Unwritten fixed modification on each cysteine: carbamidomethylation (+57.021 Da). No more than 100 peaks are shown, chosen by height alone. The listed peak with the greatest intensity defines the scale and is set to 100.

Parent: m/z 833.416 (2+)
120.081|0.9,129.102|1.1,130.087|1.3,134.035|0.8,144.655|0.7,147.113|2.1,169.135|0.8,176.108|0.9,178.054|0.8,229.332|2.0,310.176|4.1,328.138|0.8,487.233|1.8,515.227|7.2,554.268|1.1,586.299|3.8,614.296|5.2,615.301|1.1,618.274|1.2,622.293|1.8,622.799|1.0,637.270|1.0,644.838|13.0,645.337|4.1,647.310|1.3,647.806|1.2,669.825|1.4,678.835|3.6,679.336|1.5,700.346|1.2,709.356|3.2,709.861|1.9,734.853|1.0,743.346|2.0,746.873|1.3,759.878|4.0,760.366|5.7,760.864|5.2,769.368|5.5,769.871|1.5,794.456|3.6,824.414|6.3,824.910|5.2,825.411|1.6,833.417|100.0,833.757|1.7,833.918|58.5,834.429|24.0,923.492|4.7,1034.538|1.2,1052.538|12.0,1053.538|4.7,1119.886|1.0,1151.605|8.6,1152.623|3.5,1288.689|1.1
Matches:
1. FTEHVEEGRASLYK: 0.99
PTMs: none | Molecular formula: C74H112N20O24 | Calculated monoisotopic mass: 1664.8158 Da | Matched intensity: 85% | Precursor neutral mass: 1664.817 Da | Order not shown by the fragments: G8-S11
What each peak is:
833.417,precursor^2
833.918,precursor^2 M+1
644.838,y11^2
1052.538,y9
1151.605,y10
515.227,b4
824.414,precursor-H2O^2
760.366,b13^2
760.864,b13^2 M+1
824.910,precursor-H2O^2 M+1
614.296,b5
1053.538,y9 M+1
923.492,y8
645.337,y11^2 M+1
310.176,y2
759.878,y13^2
586.299,a5
794.456,y7
678.835,b12^2
709.356,y12^2
147.113,y1
743.346,b6
709.861,y12^2 M+1
487.233,a4
622.293,b11^2
825.411,precursor-H2O^2 M+2
679.336,b12^2 M+1
669.825,b12-H2O^2
130.087,y1-NH3
700.346,y12-H2O^2
1034.538,y9-H2O
1288.689,y11
129.102,y1-H2O
615.301,b5 M+1
622.799,b11^2 M+1
120.081,imm(F)

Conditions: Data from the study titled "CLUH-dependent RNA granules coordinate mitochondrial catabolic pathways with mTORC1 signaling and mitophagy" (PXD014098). Source species: Mus musculus. Conditions of this sample: material: primary hepatocytes; genotype: liver-specific Cluh knockout. The protease here was trypsin. The spectra come from Q Exactive, and fragmentation was by HCD.